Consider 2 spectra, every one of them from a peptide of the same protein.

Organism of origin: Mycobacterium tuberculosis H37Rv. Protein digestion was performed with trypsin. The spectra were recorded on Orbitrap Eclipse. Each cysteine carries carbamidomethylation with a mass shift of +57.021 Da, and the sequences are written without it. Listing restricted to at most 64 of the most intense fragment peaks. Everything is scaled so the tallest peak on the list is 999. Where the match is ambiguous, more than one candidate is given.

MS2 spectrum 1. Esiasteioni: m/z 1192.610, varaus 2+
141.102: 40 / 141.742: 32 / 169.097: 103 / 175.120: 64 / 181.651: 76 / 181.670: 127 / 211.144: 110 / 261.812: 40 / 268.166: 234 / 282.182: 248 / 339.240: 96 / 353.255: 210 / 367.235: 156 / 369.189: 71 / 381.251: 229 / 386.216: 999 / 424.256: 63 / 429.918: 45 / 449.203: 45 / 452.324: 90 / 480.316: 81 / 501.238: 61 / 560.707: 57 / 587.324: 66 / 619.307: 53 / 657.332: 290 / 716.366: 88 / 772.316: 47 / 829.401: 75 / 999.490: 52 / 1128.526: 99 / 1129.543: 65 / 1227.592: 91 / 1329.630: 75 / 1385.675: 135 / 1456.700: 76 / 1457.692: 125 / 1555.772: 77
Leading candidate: LPAVVGYEVAGTVEAVGDGVDPNR (99%)
Peak assignments: int PA-28 = 141.102; int PA = 169.097; y1 = 175.120; b2 = 211.144; int PAV = 268.166; b3 = 282.182; a4 = 353.255; int PAVV = 367.235; y3-17 = 369.189; b4 = 381.251; y3 = 386.216; int PAVVG = 424.256; int VGYE = 449.203; a5 = 452.324; b5 = 480.316; y4 = 501.238; y6 = 657.332; y10 = 999.490; y11 = 1128.526; y12 = 1227.592; y14 = 1385.675; y15 = 1456.700; y15+i = 1457.692; y16 = 1555.772

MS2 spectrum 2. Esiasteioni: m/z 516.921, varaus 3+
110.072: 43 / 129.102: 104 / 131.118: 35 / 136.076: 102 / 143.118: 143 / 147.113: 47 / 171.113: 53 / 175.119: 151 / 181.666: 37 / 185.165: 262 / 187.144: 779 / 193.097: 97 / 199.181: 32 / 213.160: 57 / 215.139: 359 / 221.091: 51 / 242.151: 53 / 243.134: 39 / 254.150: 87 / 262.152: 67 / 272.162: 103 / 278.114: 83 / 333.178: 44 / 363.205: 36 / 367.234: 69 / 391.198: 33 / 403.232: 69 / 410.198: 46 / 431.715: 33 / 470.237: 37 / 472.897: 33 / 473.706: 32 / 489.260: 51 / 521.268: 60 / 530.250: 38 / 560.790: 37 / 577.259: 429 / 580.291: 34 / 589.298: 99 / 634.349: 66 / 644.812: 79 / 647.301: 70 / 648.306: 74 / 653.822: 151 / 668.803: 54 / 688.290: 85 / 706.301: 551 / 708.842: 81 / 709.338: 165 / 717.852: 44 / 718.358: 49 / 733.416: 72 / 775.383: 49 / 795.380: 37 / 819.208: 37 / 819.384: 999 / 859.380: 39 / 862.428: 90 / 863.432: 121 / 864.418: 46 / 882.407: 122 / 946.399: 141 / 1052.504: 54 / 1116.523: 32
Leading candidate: LVGYGISNM[Oxidation]QHGEK (99%)
Peak assignments: imm. H = 110.072; y1-18 = 129.102; imm. Y = 136.076; y1 = 147.113; a2 = 185.165; b2 = 213.160; y3 = 333.178; y4 = 470.237; y8^2 = 473.706; y9^2 = 530.250; y5-18 = 580.291; y12^2 = 668.803; y13-18^2 = 709.338; y7-64 = 795.380; y7 = 859.380; y8-64 = 882.407; y8 = 946.399; y10 = 1116.523
Probable second peptide in the scan: TLLEGEESR (2+), giving y1 = 175.119; b2 = 215.139; y2 = 262.152; y3 = 391.198; y5 = 577.259; y6 = 706.301; y7 = 819.384

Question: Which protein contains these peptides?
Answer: Possible oxidoreductase FadB5 (fadB5, O07721).

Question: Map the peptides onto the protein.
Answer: LPAVVGYEVAGTVEAVGDGVDPNR (58-81), LVGYGISNMQHGEK (228-241).

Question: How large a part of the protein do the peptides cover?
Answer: They cover 11% of the protein, 38 of its 334 residues.